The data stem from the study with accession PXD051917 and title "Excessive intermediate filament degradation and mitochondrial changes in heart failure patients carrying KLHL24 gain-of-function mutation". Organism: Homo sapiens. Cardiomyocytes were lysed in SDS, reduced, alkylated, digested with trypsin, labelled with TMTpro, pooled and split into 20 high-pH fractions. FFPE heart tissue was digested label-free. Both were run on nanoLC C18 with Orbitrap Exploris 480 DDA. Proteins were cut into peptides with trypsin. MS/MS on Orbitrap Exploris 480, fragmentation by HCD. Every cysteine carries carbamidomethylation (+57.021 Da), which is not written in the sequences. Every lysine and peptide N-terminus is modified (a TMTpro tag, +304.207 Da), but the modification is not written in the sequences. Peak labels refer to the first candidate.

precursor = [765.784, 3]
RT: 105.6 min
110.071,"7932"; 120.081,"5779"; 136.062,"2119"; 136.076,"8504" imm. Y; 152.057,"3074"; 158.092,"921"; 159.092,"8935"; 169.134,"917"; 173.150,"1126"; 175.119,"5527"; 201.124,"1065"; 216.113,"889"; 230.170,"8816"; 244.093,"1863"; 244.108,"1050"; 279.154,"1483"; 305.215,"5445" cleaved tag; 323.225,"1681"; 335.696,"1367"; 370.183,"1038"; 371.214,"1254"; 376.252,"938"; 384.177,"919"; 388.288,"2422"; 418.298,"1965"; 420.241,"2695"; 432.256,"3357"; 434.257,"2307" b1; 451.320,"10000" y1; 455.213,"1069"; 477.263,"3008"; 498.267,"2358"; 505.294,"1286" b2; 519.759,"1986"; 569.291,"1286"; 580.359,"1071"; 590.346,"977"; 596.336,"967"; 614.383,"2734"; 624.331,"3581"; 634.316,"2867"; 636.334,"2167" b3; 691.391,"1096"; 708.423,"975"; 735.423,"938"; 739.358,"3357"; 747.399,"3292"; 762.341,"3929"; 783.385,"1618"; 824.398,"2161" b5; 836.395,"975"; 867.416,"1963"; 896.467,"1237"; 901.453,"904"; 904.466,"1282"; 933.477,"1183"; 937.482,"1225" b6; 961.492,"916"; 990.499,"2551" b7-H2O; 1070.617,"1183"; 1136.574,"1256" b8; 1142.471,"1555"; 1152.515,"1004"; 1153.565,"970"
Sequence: EAMMGLAQLYKK (prob. 50%); EAMMGLAQIYKK (prob. 50%)
I/L variants: identical fragment masses.